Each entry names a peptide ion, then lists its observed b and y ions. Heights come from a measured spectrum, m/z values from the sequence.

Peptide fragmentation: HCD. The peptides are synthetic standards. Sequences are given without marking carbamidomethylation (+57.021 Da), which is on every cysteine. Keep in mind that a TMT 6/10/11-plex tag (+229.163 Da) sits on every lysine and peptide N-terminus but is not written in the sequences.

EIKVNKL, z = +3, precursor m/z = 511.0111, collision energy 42
359.213: 999 = b1
415.281: 280 = b3²⁺
464.815: 170 = b4²⁺
472.297: 350 = b2
489.360: 280 = y2
521.837: 290 = b5²⁺
530.368: 380 = y5²⁺
586.910: 400 = y6²⁺
603.403: 689 = y3
702.471: 569 = y4
829.555: 130 = b3

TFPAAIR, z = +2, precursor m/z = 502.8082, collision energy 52
175.119: 999 = y1
264.169: 20 = y5²⁺
288.203: 90 = y2
331.218: 659 = b1
359.240: 40 = y3
430.277: 50 = y4
478.286: 959 = b2
527.330: 140 = y5
575.339: 70 = b3
646.376: 240 = b4
674.398: 30 = y6
717.413: 30 = b5

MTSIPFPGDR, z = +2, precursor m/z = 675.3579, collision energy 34
175.119: 799 = y1
290.146: 20 = y2
347.167: 20 = y3
361.211: 340 = b1
444.220: 220 = y4
462.258: 180 = b2
549.290: 500 = b3
591.289: 30 = y5
662.374: 999 = b4
688.341: 659 = y6
759.427: 60 = b5
801.425: 80 = y7
888.457: 140 = y8
906.496: 350 = b6
989.505: 320 = y9
1060.570: 10 = b8
1175.597: 210 = b9

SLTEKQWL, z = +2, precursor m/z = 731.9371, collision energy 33
317.202: 270 = b1
430.286: 180 = b2
509.321: 300 = b5²⁺
531.334: 150 = b3
573.350: 999 = b6²⁺
660.377: 200 = b4
666.390: 749 = b7²⁺
803.498: 200 = y4
932.540: 110 = y5
1033.588: 190 = y6
1146.672: 170 = y7

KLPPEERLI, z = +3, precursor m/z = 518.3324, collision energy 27
132.102: 40 = y1
245.186: 30 = y2
294.218: 260 = b1²⁺
350.760: 999 = b2²⁺
399.286: 110 = b3²⁺
401.287: 50 = y3
427.243: 210 = y7²⁺
530.330: 420 = y4
576.855: 180 = b6²⁺
587.428: 40 = b1
756.425: 120 = y6
853.478: 350 = y7
966.562: 60 = y8

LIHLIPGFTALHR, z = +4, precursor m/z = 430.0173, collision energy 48
156.593: 50 = y2²⁺
175.119: 440 = y1
213.135: 20 = y3²⁺
248.653: 10 = y4²⁺
297.202: 559 = b3²⁺
312.178: 220 = y2
343.254: 679 = b1
353.744: 130 = b4²⁺
410.286: 20 = b5²⁺
425.262: 160 = y3
456.338: 999 = b2
496.299: 150 = y4
593.397: 609 = b3
597.347: 70 = y5
706.481: 110 = b4
744.415: 20 = y6
801.437: 50 = y7
819.565: 20 = b5